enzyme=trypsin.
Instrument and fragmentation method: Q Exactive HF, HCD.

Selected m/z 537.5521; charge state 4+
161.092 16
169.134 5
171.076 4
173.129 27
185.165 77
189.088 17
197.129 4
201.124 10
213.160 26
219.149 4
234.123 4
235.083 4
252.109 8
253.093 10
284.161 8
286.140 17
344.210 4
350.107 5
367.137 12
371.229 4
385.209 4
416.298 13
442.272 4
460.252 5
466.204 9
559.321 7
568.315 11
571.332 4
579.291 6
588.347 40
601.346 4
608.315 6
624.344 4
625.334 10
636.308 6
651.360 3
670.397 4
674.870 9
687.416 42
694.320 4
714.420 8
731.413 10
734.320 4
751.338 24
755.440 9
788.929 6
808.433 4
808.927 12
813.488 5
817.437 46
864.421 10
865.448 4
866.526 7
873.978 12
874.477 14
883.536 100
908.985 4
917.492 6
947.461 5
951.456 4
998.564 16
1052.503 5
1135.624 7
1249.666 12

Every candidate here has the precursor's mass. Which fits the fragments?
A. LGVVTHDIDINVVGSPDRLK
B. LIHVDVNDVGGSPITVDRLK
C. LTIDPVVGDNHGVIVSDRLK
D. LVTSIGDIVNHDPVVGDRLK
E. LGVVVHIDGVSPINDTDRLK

Candidate D: LVTSIGDIVNHDPVVGDRLK. Series b and y, matched ions: 2 for A, 2 for B, 2 for C, 18 for D and 2 for E.

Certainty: 0.99
Peaks accounted for: y3 +RLK at 416.298, y5 +GD at 588.347, y6 +V at 687.416, y6^2 at 344.210, y8 +PV at 883.536, y8^2 at 442.272, y9 +D at 998.564, y10 +H at 1135.624, y10^2 at 568.315, y11 +N at 1249.666, y11^2 at 625.334, y12^2 +V at 674.870, y13^2 +I at 731.413, y14^2 +D at 788.929, y15^2 +G at 817.437, y16^2 +I at 873.978, y17^2 +S at 917.492, b2 +LV at 213.160, y15-H2O^2 at 808.433, y17-NH3^2 at 908.985, a2 at 185.165, internal TS-CO at 161.092, internal PV-CO at 169.134, internal TS-H2O at 171.076, internal VT-CO at 173.129, internal TS at 189.088, internal PV at 197.129, internal VT at 201.124, internal NH at 252.109, internal HD at 253.093, internal IGD at 286.140, internal NHD at 367.137, internal GDIV at 385.209, internal VNHD at 466.204, internal PVVGDR at 624.344, y16^2 M+1 at 874.477